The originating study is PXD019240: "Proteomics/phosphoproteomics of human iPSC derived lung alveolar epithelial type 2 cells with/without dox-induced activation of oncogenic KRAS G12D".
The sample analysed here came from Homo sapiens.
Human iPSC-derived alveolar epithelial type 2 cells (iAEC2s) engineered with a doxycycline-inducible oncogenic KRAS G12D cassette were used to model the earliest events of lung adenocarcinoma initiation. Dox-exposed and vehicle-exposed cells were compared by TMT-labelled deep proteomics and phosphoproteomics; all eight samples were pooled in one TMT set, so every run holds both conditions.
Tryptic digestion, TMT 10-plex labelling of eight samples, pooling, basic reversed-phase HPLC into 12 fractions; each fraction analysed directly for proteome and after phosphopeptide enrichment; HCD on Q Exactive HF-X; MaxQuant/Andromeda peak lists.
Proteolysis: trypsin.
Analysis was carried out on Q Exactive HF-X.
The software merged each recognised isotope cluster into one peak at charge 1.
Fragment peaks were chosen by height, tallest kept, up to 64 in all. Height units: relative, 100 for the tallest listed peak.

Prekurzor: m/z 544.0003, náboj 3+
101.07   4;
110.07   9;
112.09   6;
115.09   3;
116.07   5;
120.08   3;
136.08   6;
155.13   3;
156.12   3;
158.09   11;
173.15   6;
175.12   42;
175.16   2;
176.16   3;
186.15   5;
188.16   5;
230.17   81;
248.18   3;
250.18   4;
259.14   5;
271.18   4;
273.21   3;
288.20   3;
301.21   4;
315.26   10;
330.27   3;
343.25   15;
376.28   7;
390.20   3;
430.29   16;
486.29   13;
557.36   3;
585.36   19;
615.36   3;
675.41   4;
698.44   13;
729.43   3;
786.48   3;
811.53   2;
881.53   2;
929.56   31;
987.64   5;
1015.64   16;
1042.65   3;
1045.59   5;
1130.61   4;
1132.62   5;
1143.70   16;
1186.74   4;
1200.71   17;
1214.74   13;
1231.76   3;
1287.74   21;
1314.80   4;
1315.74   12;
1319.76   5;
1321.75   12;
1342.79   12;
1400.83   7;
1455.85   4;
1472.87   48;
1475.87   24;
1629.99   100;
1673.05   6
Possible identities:
#1 (tmt)-LSPMK(tmt)QAQLR | 99%
Elemental formula: C66[13C]8H130N18[15N]2O18S
Theoretical neutral mass: 1628.9802 Da
Precursor mass error: -0.7 ppm
Intensity explained: 56%
From protein: Nuclear pore complex protein Nup214 (NUP214, P35658)
Protein positions: 939-948
Taxon: Homo sapiens
Peak annotations: imm(Q) 101.07 | imm(R-NH3) 112.09 | y1-NH3 158.09 | y1 175.12 | cleaved tag 230.17 | y2-NH3 271.18 | y2 288.20 | a1 315.26 | b1 343.25 | b2 430.29 | internal K(tmt)QA 557.36 | y5 615.36 | a5 987.64 | b5 1015.64 | b6 1143.70 | a7 1186.74 | y8 1200.71 | b7 1214.74 | y9 1287.74 | a8 1314.80 | b8 1342.79 | parent 1629.99